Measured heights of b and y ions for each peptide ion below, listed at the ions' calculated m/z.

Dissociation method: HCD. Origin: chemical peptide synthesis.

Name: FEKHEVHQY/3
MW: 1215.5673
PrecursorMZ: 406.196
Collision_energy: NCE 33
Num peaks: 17
182.081 100 y1
271.640 8 b4++
277.118 28 b2
310.140 23 y2
336.161 6 b5++
406.688 31 y6++
447.199 44 y3
454.225 100 b7++
470.735 13 y7++
535.257 12 y8++
542.272 7 b4
546.267 14 y4
671.315 17 b5
675.310 19 y5
770.383 19 b6
812.369 31 y6
907.442 9 b7

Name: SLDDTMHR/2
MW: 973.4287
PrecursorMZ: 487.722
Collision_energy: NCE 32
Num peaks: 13
175.119 16 y1
201.123 23 b2
272.637 2 y4++
312.178 10 y2
316.150 4 b3
330.150 4 y5++
387.664 8 y6++
443.218 9 y3
444.206 9 y7++
544.266 28 y4
659.293 28 y5
774.320 100 y6
887.404 2 y7

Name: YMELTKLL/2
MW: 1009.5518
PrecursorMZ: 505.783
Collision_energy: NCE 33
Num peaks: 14
132.102 32 y1
245.186 23 y2
295.111 76 b2
373.281 65 y3
424.154 40 b3
424.252 4 y7++
474.329 55 y4
537.238 8 b4
587.413 42 y5
638.285 5 b5
716.455 100 y6
766.380 5 b6
847.496 39 y7
879.464 11 b7

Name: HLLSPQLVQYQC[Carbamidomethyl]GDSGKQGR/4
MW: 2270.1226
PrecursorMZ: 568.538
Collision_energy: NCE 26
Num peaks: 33
232.140 2 y2
251.150 4 b2
316.677 3 y6++
338.692 23 b6++
360.199 4 y3
364.234 4 b3
395.235 26 b7++
402.702 4 y8++
419.188 2 y11+++
444.769 8 b8++
451.266 20 b4
461.874 5 y12+++
482.717 14 y9++
494.897 9 y13+++
532.591 2 y14+++
545.315 1 y5
546.746 17 y10++
548.319 1 b5
607.628 3 y16+++
628.278 73 y11++
632.347 6 y6
676.378 70 b6
680.670 3 b18+++
692.307 100 y12++
741.841 50 y13++
789.462 47 b7
798.383 23 y14++
804.396 6 y8
888.530 9 b8
964.427 11 y9
1016.589 4 b9
1092.485 3 y10
1255.548 2 y11

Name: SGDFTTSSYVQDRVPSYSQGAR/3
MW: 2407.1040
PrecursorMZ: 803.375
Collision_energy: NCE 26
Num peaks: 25
145.061 4 b2
175.119 2 y1
260.088 36 b3
407.156 7 b4
433.212 5 y8++
508.204 8 b5
560.797 9 y10++
609.251 4 b6
618.310 6 y11++
681.331 1 y6
682.339 10 y12++
696.284 2 b7
722.821 2 b13++
731.873 15 y13++
768.363 2 y7
772.355 3 b14++
813.405 18 y14++
856.921 29 y15++
865.416 15 y8
900.437 63 y16++
950.961 100 y17++
1001.485 89 y18++
1075.019 19 y19++
1132.533 4 y20++
1543.702 2 b14

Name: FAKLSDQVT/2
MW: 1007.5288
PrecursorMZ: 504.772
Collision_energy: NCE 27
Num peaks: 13
120.066 40 y1
219.113 7 b2
219.134 13 y2
347.208 3 b3
395.708 35 b7++
431.237 12 y8++
445.243 6 b8++
460.292 4 b4
547.324 4 b5
662.336 13 y6
790.409 100 b7
861.468 5 y8
889.478 25 b8

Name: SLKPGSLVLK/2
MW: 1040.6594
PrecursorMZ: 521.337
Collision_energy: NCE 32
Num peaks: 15
147.113 7 y1
201.123 5 b2
260.197 7 y2
329.218 1 b3
357.231 3 y7++
359.265 3 y3
421.279 24 y8++
426.271 6 b4
483.293 1 b5
616.403 5 y6
683.409 4 b7
713.456 100 y7
782.477 5 b8
841.551 12 y8
895.561 2 b9

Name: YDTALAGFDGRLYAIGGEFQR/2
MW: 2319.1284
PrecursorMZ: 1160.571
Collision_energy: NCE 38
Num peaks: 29
175.119 44 y1
279.098 36 b2
303.178 6 y2
380.145 35 b3
450.246 24 y3
451.182 11 b4
564.266 3 b5
579.289 3 y4
635.304 2 b6
636.310 6 y5
655.354 2 y11++
683.865 100 y12++
693.331 24 y6
741.378 3 y13++
806.416 16 y7
843.423 4 y15++
877.453 17 y8
878.942 6 y16++
935.484 4 y17++
1021.526 45 y19++
1040.516 17 y9
1079.040 2 y20++
1153.600 19 y10
1167.543 3 b11
1280.627 2 b12
1366.723 3 y12
1443.690 2 b13
1514.727 2 b14
1870.897 2 b18

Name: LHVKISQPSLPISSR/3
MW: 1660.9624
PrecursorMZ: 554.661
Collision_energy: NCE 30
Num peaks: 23
175.119 2 y1
251.150 19 b2
280.164 30 y5++
336.706 1 y6++
349.183 9 y3
350.219 7 b3
403.748 2 b7++
428.748 12 y8++
452.274 2 b8++
462.267 7 y4
495.790 11 b9++
552.332 3 b10++
559.320 100 y5
591.398 4 b5
656.883 2 y12++
672.404 14 y6
678.430 2 b6
706.417 6 y13++
759.436 9 y7
806.488 9 b7
856.489 26 y8
990.573 3 b9
1103.657 4 b10